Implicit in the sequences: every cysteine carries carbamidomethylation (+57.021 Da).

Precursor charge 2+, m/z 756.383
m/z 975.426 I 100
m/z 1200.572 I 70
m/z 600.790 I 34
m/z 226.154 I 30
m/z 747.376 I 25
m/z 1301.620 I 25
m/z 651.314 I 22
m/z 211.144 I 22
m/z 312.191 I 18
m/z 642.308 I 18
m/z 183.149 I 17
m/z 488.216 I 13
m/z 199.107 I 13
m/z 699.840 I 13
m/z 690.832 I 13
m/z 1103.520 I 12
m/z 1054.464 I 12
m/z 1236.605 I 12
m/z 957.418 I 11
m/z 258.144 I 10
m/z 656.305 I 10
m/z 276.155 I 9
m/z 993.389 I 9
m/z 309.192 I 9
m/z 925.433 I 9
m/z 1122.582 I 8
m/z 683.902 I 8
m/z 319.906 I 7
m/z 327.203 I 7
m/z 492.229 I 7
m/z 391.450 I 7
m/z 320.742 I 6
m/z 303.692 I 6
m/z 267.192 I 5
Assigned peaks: y2 +EK at 276.155; y4 +SE at 492.229; y8 at 975.426; y8 2+ at 488.216; y9 +K at 1103.520; y10 +P at 1200.572; y10 2+ at 600.790; y11 +T at 1301.620; y11 2+ at 651.314; y12 2+ +P at 699.840; b2 +LP at 211.144; b3 +T at 312.191; b11 at 1236.605; y2-H2O at 258.144; y8-H2O at 957.418; y11-H2O 2+ at 642.308; y12-H2O 2+ at 690.832; a2 at 183.149; precursor-H2O 2+ at 747.376; int PT at 199.107; int PK at 226.154; int TPK-H2O at 309.192; int TPK at 327.203
Rank 1: LPTPKPEEQSEEK
Est. probability: 99%
Elemental formula: C65H106N16O25
Theoretical neutral mass: 1510.7515 Da
Matched intensity: 85%
Cleavages seen: 7 of 12
Source protein: NADH-ubiquinone oxidoreductase 30.4 kDa subunit-like protein (CTHT_0043400, G0S8U1)
Location: 280-292
Order taken from the database: P6-Q9, S10-E11, E12-K13

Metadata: The analysed material came from Thermochaetoides thermophila. Purified complex I reduced with TCEP, alkylated with IAA, digested on S-Trap, C18 desalted; nanoLC on 50 cm C18 column, 45 min gradient, Orbitrap Fusion Lumos data-dependent HCD. The sample: material: purified mitochondrial complex I. Cleaved with trypsin. Instrument: Orbitrap Fusion Lumos (fragmentation by HCD).